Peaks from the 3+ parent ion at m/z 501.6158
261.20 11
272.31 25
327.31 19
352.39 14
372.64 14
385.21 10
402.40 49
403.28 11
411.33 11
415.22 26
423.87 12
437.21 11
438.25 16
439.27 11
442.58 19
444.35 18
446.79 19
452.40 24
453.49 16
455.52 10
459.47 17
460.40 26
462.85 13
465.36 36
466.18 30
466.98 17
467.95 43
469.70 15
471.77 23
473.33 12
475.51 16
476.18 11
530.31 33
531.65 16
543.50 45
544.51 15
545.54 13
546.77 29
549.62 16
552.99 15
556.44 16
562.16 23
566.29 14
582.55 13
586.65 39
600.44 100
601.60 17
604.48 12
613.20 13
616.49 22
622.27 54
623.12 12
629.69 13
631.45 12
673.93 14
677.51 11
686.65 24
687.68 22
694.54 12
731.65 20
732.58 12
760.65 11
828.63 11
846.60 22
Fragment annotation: {"402.40": "y4", "530.31": "y5 +K", "631.45": "y6 +T", "372.64": "y7^2 +I", "586.65": "y11^2", "622.27": "y12^2 +A", "686.65": "y13^2 +E", "261.20": "b2 +ME", "629.69": "b12^2", "403.28": "y4 iso1"}
Best hit: MEALKADITKGVAR
Chance of being right: 99%
Mods: none | Elemental formula: C64H115N19O20S | Calculated monoisotopic mass: 1501.8286 Da | Mass error: -2.0 ppm | Explained intensity: 20% | Backbone bonds with an ion: 8 of 13

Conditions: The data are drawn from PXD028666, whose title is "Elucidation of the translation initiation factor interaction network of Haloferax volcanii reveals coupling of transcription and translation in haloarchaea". The sample analysed here came from Haloferax volcanii. Sample details: material: cytoplasmic extract, nickel affinity eluate; extract: His6-tag co-affinity isolation, tryptic digest. Cleaved with trypsin. Mass spectrometer LTQ Orbitrap Velos, fragmentation CID. Expect fragment mass errors of up to 0.5 m/z.